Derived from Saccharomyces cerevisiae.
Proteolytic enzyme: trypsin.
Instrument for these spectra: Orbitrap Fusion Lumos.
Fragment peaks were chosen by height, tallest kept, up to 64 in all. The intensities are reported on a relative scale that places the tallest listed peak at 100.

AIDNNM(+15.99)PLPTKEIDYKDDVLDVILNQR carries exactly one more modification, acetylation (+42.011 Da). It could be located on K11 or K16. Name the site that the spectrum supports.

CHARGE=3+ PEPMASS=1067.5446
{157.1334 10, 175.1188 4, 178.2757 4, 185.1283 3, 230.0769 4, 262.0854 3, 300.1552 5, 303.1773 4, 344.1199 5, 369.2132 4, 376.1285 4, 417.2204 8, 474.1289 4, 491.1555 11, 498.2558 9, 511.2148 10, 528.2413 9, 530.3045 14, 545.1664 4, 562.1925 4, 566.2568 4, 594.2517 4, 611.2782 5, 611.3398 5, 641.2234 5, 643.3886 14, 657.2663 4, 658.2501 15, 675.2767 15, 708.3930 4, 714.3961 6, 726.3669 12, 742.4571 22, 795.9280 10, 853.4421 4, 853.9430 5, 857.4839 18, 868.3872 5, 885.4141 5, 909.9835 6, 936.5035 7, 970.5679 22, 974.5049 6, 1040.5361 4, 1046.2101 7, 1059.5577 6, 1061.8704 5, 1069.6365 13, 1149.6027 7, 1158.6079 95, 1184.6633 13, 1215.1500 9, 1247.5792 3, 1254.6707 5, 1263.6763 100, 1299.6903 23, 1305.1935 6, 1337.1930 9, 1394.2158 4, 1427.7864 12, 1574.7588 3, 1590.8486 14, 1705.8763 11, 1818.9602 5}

y12 at 1427.7864, y13 at 1590.8486 and y14 at 1705.8763 can be explained by K11 but not by K16. Site = K11; peptide = AIDNNM(+15.99)PLPTK(+42.01)EIDYKDDVLDVILNQR.

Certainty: 0.90
Identified fragments: 157.1334 a2, 175.1188 y1, 185.1283 b2, 230.0769 internal DN, 262.0854 internal NM(+15.99), 300.1552 b3, 303.1773 y2, 344.1199 internal DNN, 369.2132 internal PTK(+42.01), 376.1285 internal NNM(+15.99), 417.2204 y3, 491.1555 internal DNNM(+15.99), 498.2558 internal PTK(+42.01)E, 511.2148 b5-NH3, 528.2413 b5, 530.3045 y4, 611.2782 b6-CH4SO, 611.3398 internal PTK(+42.01)EI, 643.3886 y5, 657.2663 b6-H2O, 658.2501 b6-NH3, 675.2767 b6, 708.3930 internal PLPTK(+42.01)E, 714.3961 y12++, 726.3669 internal PTK(+42.01)EID, 742.4571 y6, 795.9280 y13++, 853.4421 y14++, 853.9430 y14++ isotope, 857.4839 y7, 868.3872 b8-NH3, 885.4141 b8, 909.9835 y15++, 970.5679 y8, 974.5049 y16++, 1046.2101 parent-CH4SO+++, 1059.5577 y17++, 1061.8704 parent-NH3+++, 1069.6365 y9, 1149.6027 y19-H2O++, 1158.6079 y19++, 1184.6633 y10, 1215.1500 y20++, 1254.6707 y21-H2O++, 1263.6763 y21++, 1299.6903 y11, 1305.1935 y22-CH4SO++, 1337.1930 y22++, 1394.2158 y23++, 1427.7864 y12, 1590.8486 y13, 1705.8763 y14, 1818.9602 y15